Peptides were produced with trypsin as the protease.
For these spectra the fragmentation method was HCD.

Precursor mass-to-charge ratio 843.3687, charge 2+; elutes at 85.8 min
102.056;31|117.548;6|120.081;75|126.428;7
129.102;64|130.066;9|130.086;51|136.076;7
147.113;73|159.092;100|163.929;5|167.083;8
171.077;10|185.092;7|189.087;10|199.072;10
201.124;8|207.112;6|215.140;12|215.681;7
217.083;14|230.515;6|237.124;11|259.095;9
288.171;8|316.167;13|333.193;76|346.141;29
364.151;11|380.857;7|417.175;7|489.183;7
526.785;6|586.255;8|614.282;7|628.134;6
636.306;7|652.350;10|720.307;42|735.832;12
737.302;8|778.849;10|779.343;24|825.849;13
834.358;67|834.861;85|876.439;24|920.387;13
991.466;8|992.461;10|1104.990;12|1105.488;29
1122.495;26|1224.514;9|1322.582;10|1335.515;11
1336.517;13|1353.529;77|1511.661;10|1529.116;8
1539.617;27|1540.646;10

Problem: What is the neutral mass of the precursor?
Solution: Evaluating 2 × (m/z − 1.00728) gives 1684.723 Da.

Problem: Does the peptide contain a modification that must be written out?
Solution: Yes, the peptide has deamidation on N7.

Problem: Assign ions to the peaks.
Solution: 147.113 [y1 +K], 333.193 [y2 +W], 876.439 [y7], 991.466 [y8 +N[+0.9840]], 1122.495 [y9 +M], 1322.582 [y11 +AE], 778.849 [y13 2+ +SF], 217.083 [b2 +ES], 364.151 [b3 +F], 1224.514 [b11], 1353.529 [b12 +E], 1539.617 [b13 +W], 129.102 [y1-H2O], 130.086 [y1-NH3], 316.167 [y2-NH3], 1105.488 [y9-NH3], 199.072 [b2-H2O], 346.141 [b3-H2O], 417.175 [b4-H2O], 1335.515 [b12-H2O], 1336.517 [b12-NH3], 102.056 [a1], 189.087 [a2], 834.358 [parent-H2O 2+], 834.861 [parent-NH3 2+], 120.081 [immonium F], 159.092 [immonium W], 992.461 [y8 isotope]

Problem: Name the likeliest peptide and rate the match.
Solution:
#1 ESFAEMN[+0.9840]RGSNEWK	0.98

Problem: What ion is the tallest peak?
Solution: Peak at m/z 159.092, assigned immonium W: the immonium ion of tryptophan.

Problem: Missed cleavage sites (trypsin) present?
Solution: n = 1; after R8.

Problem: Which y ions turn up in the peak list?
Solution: y1, y2, y7, y8, y9, y11 and y13.

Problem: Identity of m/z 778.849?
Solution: The signal at m/z 778.849 is annotated y13 2+: the last 13 residues (SFAEMNRGSNEWK), charge 2+.